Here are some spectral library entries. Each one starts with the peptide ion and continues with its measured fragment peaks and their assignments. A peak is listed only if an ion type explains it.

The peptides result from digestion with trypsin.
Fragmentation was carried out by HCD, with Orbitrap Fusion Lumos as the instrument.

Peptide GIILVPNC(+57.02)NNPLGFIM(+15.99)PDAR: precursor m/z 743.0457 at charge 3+
171.112 146 b2
183.148 154 PL-CO internal
199.179 134 II-CO internal
211.143 84 PL internal
212.102 152 PN internal
227.174 74 II internal
246.155 531 y2
284.195 999 b3
369.284 96 a4
372.131 109 PNC(+57.02) internal
389.124 127 NC(+57.02)N internal
397.279 515 b4
458.233 532 y4
468.352 106 a5
486.176 89 PNC(+57.02)N internal
496.347 217 b5
541.270 108 y5-CH4SO
600.216 502 PNC(+57.02)NN internal
605.269 347 y5
654.350 106 y6-CH4SO
697.269 135 PNC(+57.02)NNP internal
718.351 185 y6
801.420 165 y7-CH4SO
858.442 753 y8-CH4SO
865.413 130 y7
922.438 854 y8
971.525 118 y9-CH4SO
1035.520 122 y9
1068.576 426 y10-CH4SO
1095.551 107 b10
1132.574 573 y10
1246.622 100 y11
1296.656 88 y12-CH4SO
Est. probability: 99%

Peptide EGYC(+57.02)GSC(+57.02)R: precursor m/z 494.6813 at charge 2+
133.042 107 immonium C(cam)
136.075 949 immonium Y
158.090 45 y1-NH3
169.060 67 b2-H2O
175.118 154 y1
187.070 73 b2
305.091 57 C(+57.02)GS internal
320.118 121 y5²⁺
335.147 153 y2
422.180 101 y3
479.200 999 y4
622.204 69 y5-NH3
639.230 839 y5
859.315 73 y7
Est. probability: 99%